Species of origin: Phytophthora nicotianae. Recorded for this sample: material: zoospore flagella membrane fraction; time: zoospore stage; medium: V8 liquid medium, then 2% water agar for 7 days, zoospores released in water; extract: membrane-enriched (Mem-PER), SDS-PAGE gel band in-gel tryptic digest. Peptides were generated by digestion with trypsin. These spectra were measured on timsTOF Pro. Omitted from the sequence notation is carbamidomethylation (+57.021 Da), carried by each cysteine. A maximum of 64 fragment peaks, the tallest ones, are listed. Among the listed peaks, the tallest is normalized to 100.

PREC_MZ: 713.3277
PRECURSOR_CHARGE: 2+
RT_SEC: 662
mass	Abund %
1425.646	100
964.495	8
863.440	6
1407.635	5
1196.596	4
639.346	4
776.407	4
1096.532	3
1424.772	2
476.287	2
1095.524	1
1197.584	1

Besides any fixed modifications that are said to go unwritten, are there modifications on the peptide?
The answer is no.

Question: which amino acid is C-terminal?
Arginine (R)

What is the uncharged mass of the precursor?
The expression (m/z − 1.00728) × 2 evaluates to 1424.641 Da.

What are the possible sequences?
{"GGDTMTSHYSTLR": "99%"}

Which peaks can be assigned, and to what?
y4 (476.287), y5 +Y (639.346), y6 +H (776.407), y7 +S (863.440), y8 +T (964.495), y9 +M (1095.524), y10 +T (1196.596), p (1425.646)

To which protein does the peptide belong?
ABC transporter G family member 31 (AM587_10008848, A0A0W8D842), residues 40 to 52; the same sequence is also encoded elsewhere (other genes: 5).

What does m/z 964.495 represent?
m/z 964.495: y8, the last 8 residues (TSHYSTLR), charge 1+.

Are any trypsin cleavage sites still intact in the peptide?
There are none.

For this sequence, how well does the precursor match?
Error +3.8 ppm vs. calculated m/z 713.3250.